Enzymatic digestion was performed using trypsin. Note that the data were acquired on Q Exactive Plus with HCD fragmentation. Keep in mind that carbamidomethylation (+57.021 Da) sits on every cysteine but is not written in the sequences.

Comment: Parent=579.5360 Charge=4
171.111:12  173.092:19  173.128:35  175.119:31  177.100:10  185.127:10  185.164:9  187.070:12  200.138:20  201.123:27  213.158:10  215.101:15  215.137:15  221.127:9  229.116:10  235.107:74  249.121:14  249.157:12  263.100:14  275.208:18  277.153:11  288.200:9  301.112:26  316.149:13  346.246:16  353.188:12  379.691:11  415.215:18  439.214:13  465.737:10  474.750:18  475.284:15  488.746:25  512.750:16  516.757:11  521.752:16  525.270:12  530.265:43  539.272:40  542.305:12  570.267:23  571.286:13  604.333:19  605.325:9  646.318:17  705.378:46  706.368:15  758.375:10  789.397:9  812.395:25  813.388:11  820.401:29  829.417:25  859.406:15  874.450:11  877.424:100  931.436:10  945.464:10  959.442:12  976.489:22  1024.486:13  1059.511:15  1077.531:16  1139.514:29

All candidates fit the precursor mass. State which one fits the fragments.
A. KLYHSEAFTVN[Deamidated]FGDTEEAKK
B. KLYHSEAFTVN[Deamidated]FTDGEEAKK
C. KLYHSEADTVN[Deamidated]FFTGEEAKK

A. Matched b and y ions stand at 23 for A, 20 for B and 9 for C.

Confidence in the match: 99%
Peak identities: int TV-CO at 173.13, int AK at 200.14, int TV at 201.12, int VN[Deamidated] at 215.10, int FT-CO at 221.13, int N[Deamidated]F-CO at 235.11, int FT at 249.12, int LY-CO at 249.16, int N[Deamidated]F at 263.10, y2 at 275.21, int LY at 277.15, int TVN[Deamidated] at 316.15, y3 at 346.25, y6 2+ at 353.19, b6 2+ at 379.69, b7 2+ at 415.22, y8 2+ at 439.21, y4 at 475.28, b8 2+ at 488.75, y9 2+ at 512.75, b9-H2O 2+ at 530.27, b9 2+ at 539.27, b4 at 542.31, y10 2+ at 570.27, y5 at 604.33, b11 2+ at 646.32, y6 at 705.38, b6 at 758.38, b7-NH3 at 812.40, y7 at 820.40, b7 at 829.42, y8-H2O at 859.41, y8 at 877.42, b8 at 976.49, y9 at 1024.49, b9-H2O at 1059.51, b9 at 1077.53, y10 at 1139.51